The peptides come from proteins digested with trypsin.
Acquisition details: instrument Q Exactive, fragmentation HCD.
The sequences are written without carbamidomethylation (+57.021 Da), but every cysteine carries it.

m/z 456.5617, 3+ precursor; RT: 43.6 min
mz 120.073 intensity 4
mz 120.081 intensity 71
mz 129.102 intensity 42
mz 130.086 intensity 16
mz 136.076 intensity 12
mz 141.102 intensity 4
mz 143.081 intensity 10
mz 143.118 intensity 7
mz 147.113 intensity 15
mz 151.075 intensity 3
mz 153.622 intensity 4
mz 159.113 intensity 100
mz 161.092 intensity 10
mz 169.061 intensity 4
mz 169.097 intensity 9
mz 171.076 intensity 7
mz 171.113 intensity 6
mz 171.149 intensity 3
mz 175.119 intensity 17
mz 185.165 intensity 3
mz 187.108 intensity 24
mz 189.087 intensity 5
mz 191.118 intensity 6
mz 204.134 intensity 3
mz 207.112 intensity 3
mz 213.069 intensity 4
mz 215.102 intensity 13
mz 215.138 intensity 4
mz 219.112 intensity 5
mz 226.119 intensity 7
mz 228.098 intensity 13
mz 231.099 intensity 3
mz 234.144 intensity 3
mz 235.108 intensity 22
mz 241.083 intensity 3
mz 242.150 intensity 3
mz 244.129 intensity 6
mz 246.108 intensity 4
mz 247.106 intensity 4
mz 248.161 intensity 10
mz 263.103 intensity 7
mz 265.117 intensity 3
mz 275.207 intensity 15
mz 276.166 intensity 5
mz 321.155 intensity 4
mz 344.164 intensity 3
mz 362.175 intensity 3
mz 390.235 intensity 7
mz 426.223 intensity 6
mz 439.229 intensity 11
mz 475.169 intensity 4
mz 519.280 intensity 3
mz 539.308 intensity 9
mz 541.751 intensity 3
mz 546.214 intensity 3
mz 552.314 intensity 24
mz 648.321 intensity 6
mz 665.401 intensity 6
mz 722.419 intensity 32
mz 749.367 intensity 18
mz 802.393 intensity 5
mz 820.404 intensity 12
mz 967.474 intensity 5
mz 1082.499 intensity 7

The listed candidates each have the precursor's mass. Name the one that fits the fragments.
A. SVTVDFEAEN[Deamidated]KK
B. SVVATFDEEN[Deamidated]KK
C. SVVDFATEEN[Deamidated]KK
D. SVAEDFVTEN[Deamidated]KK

Answer: C (SVVDFATEEN[Deamidated]KK). b and y ions matched in the spectrum: 5 for A, 8 for B, 11 for C and 5 for D.

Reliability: 99%
Peak labels: 120.081 immonium F, 129.102 y1-H2O, 130.086 y1-NH3, 147.113 y1, 159.113 a2, 169.097 b2-H2O, 187.108 b2, 191.118 int FA-CO, 215.102 int VD, 219.112 int FA, 231.099 int TE, 235.108 int DF-CO, 244.129 int N[Deamidated]K, 263.103 int DF, 275.207 y2, 390.235 y3, 475.169 int TEEN[Deamidated], 519.280 y4, 541.751 y9^2+, 648.321 y5, 749.367 y6, 802.393 y7-H2O, 820.404 y7, 967.474 y8, 1082.499 y9